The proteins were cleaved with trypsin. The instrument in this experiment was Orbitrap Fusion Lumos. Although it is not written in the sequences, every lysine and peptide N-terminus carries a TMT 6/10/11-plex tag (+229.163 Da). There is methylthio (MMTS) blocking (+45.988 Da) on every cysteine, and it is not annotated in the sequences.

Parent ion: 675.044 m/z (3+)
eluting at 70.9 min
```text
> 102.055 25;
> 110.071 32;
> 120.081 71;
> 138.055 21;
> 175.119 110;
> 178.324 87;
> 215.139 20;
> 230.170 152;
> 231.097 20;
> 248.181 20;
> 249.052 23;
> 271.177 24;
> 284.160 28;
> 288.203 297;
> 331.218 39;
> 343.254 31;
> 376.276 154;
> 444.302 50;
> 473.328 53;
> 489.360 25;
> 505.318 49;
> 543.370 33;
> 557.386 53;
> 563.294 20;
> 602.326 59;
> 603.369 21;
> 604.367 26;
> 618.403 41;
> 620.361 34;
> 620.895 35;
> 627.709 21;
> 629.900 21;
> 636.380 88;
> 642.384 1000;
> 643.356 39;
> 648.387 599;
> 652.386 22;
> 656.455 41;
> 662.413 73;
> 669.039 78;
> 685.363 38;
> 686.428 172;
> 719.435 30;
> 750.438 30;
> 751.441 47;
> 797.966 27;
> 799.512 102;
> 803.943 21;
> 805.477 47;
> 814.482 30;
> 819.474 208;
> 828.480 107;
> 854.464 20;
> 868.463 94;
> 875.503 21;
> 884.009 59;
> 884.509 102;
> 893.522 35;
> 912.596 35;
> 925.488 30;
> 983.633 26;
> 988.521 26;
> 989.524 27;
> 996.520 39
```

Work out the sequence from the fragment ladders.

The precursor's neutral mass is 2022.110 Da, given m/z 675.044 and charge 3+.

y series | from C-terminus | start H2O + H+ (19.018):
y1 175.119: +156.101 = R
y2 288.203: +113.084 = L/I
y? 602.326: +314.123 = a gap consistent with Q + W
Whole peptide (MH+) minus the last y ion: 1420.79 = a stretch that the mass alone does not identify

From the N-terminus, the b series, with one proton (1.007) as its origin:
b1 331.218: +330.211 = T with the terminal +229.16
b2 444.302: +113.084 = L/I
b3 557.386: +113.084 = L/I
b4 686.428: +129.042 = E
b5 799.512: +113.084 = L/I
b6 912.596: +113.084 = L/I
b7 983.633: +71.037 = A

Between the cleavages of b 983.633 and y 602.326, by the precursor mass: 438.17 = a stretch that the mass alone does not identify

So far the sequence reads TLLELLA(438.17 Da)(314.123 Da)LR, with masses in place of the unread parts. L stands for leucine or isoleucine, which have the same mass.

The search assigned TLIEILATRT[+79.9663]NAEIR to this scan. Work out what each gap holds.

438.17 = TRT[+79.9663] (calculated 438.163)
314.123 = NAE (calculated 314.123)
Its calculated mass is 2022.108 Da, and the precursor gives 2022.110.

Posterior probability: 0.95
Fragment ions:
175.12	y1 +R
288.20	y2 +I
602.33	y5 +NAE
331.22	b1 +T
444.30	b2 +L
557.39	b3 +I
686.43	b4 +E
799.51	b5 +I
912.60	b6 +L
983.63	b7 +A
620.90	b9^2 +TR
803.94	b12^2 +T[+79.9663]NA
868.46	b13^2 +E
271.18	y2-NH3
685.36	y6-H3PO4
620.36	y11-H3PO4^2
797.97	y14-H3PO4^2
662.41	b10-H3PO4^2
719.44	b11-H3PO4^2
819.47	b13-H3PO4^2
642.38	p-H3PO4^3
669.04	p-H2O^3
102.06	imm E
230.17	intact tag